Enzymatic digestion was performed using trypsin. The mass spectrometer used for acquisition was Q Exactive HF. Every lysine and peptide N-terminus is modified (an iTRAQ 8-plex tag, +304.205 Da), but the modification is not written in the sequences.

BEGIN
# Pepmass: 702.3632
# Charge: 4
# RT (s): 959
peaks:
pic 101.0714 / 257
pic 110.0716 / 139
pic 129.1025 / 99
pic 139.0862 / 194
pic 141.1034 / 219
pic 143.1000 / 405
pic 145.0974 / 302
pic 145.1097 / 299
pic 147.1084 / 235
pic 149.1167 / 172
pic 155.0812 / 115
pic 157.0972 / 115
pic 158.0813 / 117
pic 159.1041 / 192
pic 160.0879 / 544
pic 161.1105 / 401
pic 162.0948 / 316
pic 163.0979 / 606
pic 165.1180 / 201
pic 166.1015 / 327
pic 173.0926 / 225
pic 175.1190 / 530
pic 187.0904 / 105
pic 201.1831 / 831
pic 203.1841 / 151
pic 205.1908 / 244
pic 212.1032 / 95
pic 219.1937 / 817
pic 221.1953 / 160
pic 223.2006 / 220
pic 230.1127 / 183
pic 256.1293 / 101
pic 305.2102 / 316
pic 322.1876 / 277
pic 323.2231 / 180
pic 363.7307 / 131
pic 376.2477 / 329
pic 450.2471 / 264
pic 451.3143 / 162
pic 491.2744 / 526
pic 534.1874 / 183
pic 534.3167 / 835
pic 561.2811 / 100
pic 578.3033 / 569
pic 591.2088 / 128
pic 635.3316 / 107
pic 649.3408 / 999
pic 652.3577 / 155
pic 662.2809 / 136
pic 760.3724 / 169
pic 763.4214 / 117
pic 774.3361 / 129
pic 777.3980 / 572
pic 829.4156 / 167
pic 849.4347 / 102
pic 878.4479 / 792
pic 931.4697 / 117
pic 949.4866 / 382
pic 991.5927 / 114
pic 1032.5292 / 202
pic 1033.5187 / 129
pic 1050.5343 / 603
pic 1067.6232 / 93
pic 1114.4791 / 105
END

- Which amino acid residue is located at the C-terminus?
  Arginine, i.e. R.

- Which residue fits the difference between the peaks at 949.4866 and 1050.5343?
  The difference is 101.0477, which corresponds to threonine (T), residue mass 101.0477.

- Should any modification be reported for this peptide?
  Yes. Present: oxidation on M9.

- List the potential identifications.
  {"ADSGKPSSM(+15.99)DGVTATQAQQFR": "99%"}

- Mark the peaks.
  101.0714: Q immonium, 129.1025: internal-GV-CO, 145.0974: internal-TA-CO, 155.0812: internal-TA-H2O, 157.0972: internal-GV, 173.0926: internal-TA, 175.1190: y1, 212.1032: internal-TQ-H2O, 230.1127: internal-TQ, 305.2102: intact tag, 322.1876: y2, 376.2477: b1, 450.2471: y3, 491.2744: b2, 534.1874: internal-PSSM(+15.99)D, 534.3167: b5^2, 561.2811: y4-NH3, 578.3033: b3, 591.2088: internal-PSSM(+15.99)DG, 635.3316: b4, 649.3408: y5, 760.3724: y6-NH3, 777.3980: y6, 829.4156: b11^2, 878.4479: y7, 931.4697: y8-H2O, 949.4866: y8, 1032.5292: y9-H2O, 1033.5187: y9-NH3, 1050.5343: y9, 1067.6232: b5

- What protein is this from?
  Synaptic vesicle glycoprotein 2A (A0A3Q1ETM2), residues 108 to 128 (not unique: other genes encoding it, 1).

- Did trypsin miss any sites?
  None were missed.

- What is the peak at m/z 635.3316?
  The signal at m/z 635.3316 is annotated b4: the first 4 residues (ADSG), charge 1+.